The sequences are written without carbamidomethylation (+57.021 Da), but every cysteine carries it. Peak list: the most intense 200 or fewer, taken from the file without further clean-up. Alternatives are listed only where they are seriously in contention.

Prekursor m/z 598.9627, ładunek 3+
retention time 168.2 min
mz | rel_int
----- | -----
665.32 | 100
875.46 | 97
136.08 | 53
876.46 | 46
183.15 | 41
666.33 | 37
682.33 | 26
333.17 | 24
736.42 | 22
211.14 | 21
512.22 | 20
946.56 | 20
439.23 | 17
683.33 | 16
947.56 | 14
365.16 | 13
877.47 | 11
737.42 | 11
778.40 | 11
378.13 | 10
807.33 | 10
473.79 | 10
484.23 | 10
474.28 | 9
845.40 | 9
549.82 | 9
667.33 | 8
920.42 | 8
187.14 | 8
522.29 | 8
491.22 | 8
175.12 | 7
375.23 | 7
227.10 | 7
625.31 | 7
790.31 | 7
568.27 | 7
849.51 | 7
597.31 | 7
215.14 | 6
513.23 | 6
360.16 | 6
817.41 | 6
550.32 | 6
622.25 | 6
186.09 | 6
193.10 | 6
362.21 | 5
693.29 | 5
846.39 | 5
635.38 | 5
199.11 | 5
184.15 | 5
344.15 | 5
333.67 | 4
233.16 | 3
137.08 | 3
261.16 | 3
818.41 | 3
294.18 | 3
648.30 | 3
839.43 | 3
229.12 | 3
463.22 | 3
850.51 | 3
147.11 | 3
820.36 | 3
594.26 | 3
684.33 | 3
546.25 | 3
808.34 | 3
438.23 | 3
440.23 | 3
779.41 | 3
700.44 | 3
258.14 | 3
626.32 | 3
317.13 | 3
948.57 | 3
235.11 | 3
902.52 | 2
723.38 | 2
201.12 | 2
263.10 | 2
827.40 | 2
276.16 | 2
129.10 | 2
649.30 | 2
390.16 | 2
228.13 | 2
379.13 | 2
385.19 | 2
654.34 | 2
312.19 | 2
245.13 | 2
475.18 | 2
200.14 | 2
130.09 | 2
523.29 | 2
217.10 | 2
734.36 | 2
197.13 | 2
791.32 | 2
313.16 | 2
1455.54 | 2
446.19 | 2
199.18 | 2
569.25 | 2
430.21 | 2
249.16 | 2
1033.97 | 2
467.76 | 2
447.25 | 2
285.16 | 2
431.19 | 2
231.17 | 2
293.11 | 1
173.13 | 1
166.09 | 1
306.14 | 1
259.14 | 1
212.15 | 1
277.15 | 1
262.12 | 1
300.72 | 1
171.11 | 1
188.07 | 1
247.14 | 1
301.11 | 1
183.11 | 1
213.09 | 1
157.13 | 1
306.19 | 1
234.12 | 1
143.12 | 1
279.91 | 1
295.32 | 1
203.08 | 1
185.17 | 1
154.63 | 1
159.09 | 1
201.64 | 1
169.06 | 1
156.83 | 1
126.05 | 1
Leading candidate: FDDLMANIPLPEYTR (confidence 0.99)
Calculated mass: 1793.8658 Da
Precursor mass error: +0.2 ppm
Bond coverage: 12 of 14
Observed mass: 1793.866 Da
Peak assignments: 136.08 = Y immonium | 137.08 = Y immonium iso1 | 175.12 = y1 | 183.15 = internal IP-CO | 184.15 = internal IP-CO iso1 | 186.09 = internal AN | 199.11 = internal PE-CO | 200.14 = internal NI-CO | 201.12 = internal DL-CO | 203.08 = internal MA | 211.14 = internal IP | 212.15 = internal IP iso1 | 227.10 = internal PE | 228.13 = internal NI | 229.12 = internal DL | 235.11 = a2 | 245.13 = internal LM | 259.14 = y2-NH3 | 263.10 = b2 | 293.11 = internal EY | 317.13 = internal MAN | 333.17 = y5(2+) | 333.67 = y5(2+) iso1 | 344.15 = internal DDL | 360.16 = internal DLM | 378.13 = b3 | 379.13 = b3 iso1 | 390.16 = internal PEY | 430.21 = internal LMAN | 431.19 = internal DLMA | 438.23 = y7(2+) | 439.23 = y3 | 463.22 = a4 | 475.18 = internal DDLM | 491.22 = b4 | 568.27 = y4 | 594.26 = a5 | 622.25 = b5 | 648.30 = y5-NH3 | 649.30 = y5-NH3 iso1 | 665.32 = y5 | 666.33 = y5 iso1 | 667.33 = y5 iso2 | 693.29 = b6 | 778.40 = y6 | 790.31 = b7-NH3 | 791.32 = b7-NH3 iso1 | 807.33 = b7 | 808.34 = b7 iso1 | 875.46 = y7 | 876.46 = y7 iso1 | 877.47 = y7 iso2 | 920.42 = b8

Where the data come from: Organism: Homo sapiens. Sample conditions: strain: K562; treatment: none (nuclear proteome); extract: nuclear extract, FASP digest; method: label-free, SAX fractionation; fraction: SAX pH 3. Proteins were cut into peptides with trypsin. These are HCD spectra.